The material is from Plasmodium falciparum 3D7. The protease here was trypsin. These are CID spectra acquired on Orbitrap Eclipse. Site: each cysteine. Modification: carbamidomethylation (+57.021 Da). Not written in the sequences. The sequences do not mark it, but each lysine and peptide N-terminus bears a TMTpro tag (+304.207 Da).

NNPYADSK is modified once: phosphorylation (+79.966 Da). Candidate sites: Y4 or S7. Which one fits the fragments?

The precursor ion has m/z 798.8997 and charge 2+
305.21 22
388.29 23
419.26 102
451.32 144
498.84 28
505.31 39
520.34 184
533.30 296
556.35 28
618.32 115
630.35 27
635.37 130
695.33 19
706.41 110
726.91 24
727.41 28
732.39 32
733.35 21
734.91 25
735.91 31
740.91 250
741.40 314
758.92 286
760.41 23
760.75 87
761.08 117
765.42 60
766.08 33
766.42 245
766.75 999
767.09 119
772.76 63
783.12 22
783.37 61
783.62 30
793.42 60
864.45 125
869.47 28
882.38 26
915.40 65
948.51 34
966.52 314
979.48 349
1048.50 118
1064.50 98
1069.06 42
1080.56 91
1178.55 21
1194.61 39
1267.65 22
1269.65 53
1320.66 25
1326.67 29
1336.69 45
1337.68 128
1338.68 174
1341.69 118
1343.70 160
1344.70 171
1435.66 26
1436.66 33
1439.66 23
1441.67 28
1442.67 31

S7 is the site: NNPYADS[Phospho]K. Ion evidence (y2+ at 618.32, b5+ at 864.45 and b6+ at 979.48) fits S7, not Y4.

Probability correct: 0.99
Annotation: 305.21 = whole tag; 419.26 = b1+; 451.32 = y1+; 505.31 = a2+; 520.34 = y2-H3PO4+; 533.30 = b2+; 618.32 = y2+; 630.35 = b3+; 635.37 = y3-H3PO4+; 706.41 = y4-H3PO4+; 733.35 = y3+; 765.42 = a4+; 793.42 = b4+; 864.45 = b5+; 869.47 = y5-H3PO4+; 966.52 = y6-H3PO4+; 979.48 = b6+; 1048.50 = b7-H3PO4+; 1064.50 = y6+; 1080.56 = y7-H3PO4+; 1178.55 = y7+